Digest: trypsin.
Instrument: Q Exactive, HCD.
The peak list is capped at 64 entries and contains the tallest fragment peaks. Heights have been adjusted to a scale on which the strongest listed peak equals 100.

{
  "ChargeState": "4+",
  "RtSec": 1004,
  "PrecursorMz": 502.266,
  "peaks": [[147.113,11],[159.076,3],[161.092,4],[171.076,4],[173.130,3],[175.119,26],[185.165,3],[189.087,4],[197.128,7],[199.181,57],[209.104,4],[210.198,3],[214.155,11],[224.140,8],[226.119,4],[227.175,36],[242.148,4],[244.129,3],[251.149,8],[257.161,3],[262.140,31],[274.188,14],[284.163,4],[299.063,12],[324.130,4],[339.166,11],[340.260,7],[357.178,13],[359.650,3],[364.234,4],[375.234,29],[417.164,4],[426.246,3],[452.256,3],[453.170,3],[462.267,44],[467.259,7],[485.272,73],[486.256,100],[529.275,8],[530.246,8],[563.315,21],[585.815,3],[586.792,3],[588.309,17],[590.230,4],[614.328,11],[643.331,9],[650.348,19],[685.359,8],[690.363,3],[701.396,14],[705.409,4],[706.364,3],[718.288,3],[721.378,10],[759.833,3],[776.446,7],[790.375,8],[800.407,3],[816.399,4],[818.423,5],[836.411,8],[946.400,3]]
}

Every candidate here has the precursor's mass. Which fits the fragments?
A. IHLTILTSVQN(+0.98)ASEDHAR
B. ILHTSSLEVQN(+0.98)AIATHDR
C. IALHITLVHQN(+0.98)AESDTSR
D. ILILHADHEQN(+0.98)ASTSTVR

Option D. Tally of matched b and y ions: 3 for A, 3 for B, 1 for C and 13 for D.

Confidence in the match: highly likely, 90%
Peak identities: 199.181: a2 | 462.267: y4 | 227.175: b2 | 375.234: y3 | 175.119: y1 | 563.315: y5 | 650.348: y6 | 274.188: y2 | 721.378: y7 | 643.331: b11^2 | 836.411: y8 | 340.260: b3 | 816.399: b15^2 | 324.130: internal HAD | 364.234: internal ILH | 257.161: y2-NH3 | 585.815: b10^2 | 453.170: internal ADHE